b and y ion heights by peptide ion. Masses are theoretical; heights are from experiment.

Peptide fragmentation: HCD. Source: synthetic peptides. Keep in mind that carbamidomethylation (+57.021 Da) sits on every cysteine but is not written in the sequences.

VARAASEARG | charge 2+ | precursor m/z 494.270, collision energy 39
303.178 / 100.0 = y3
685.363 / 80.0 = b7
661.326 / 69.0 = y7
590.289 / 33.0 = y6
171.113 / 20.0 = b2
756.400 / 19.0 = b8
327.214 / 18.0 = b3
519.252 / 18.0 = y5
556.320 / 17.0 = b6
456.754 / 16.0 = b9^2
444.736 / 9.0 = y9^2
469.288 / 9.0 = b5
409.217 / 8.0 = y8^2
398.251 / 4.0 = b4
232.140 / 3.0 = y2

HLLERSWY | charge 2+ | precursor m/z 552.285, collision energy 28
853.420 / 100.0 = y6
251.150 / 56.0 = b2
966.504 / 50.0 = y7
182.081 / 16.0 = y1
461.748 / 14.0 = b7^2
740.336 / 14.0 = y5
611.294 / 5.0 = y4
364.234 / 4.0 = b3
922.489 / 4.0 = b7
368.709 / 2.0 = b6^2
649.378 / 2.0 = b5
736.410 / 2.0 = b6
325.193 / 1.0 = b5^2

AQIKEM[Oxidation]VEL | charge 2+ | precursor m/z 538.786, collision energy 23
473.239 / 100.0 = b8^2
200.103 / 83.0 = b2
816.428 / 71.0 = b7
877.470 / 60.0 = y7
945.471 / 39.0 = b8
408.718 / 31.0 = b7^2
717.360 / 26.0 = b6
764.386 / 26.0 = y6
132.102 / 25.0 = y1
261.145 / 21.0 = y2
313.187 / 18.0 = b3
359.184 / 14.0 = b6^2
360.213 / 4.0 = y3
503.268 / 4.0 = y8^2
570.325 / 4.0 = b5
636.291 / 2.0 = y5